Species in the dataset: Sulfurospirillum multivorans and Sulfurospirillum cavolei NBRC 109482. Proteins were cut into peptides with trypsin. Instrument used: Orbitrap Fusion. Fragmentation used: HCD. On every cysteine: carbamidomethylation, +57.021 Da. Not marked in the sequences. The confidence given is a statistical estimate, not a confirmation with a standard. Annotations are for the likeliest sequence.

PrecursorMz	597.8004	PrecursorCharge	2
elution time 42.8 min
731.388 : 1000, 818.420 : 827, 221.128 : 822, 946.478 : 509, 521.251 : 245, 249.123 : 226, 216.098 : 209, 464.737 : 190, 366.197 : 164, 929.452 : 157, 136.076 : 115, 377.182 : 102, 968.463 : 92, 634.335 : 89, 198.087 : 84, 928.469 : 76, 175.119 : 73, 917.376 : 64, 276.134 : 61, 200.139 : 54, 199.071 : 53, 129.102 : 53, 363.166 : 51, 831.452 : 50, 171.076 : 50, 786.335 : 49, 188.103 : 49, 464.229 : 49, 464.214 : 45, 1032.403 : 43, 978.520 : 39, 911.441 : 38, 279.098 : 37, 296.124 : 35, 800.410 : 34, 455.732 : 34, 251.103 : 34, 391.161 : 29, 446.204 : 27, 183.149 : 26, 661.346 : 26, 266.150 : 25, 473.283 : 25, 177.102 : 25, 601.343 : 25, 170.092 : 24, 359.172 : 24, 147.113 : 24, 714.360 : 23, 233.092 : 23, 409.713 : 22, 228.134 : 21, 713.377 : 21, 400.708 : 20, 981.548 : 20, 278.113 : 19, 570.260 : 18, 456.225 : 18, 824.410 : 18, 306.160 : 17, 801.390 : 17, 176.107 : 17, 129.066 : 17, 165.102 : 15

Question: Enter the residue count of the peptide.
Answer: 11 residues long.

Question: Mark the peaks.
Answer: 175.12 y1 +R, 306.16 y2 +M, 464.23 y4 +GT, 521.25 y5 +G, 634.34 y6 +L, 731.39 y7 +P, 366.20 y7(2+), 818.42 y8 +S, 409.71 y8(2+), 946.48 y9 +Q, 249.12 b2 +TF, 377.18 b3 +Q, 464.21 b4 +S, 713.38 y7-H2O, 800.41 y8-H2O, 801.39 y8-NH3, 400.71 y8-H2O(2+), 928.47 y9-H2O, 929.45 y9-NH3, 464.74 y9-H2O(2+), 359.17 b3-H2O, 446.20 b4-H2O, 221.13 a2, 188.10 int. QS-CO, 198.09 int. QS-H2O, 216.10 int. QS, 276.13 int. FQ, 363.17 int. FQS

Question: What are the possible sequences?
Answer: TFQSPLGGTMR
P(correct): 99%
Further peaks fit a co-eluting peptide: NLGSYGMNAIR [z=2] - 228.13 b2, 473.28 y4, 661.35 y6, 824.41 y7, 911.44 y8, 968.46 y9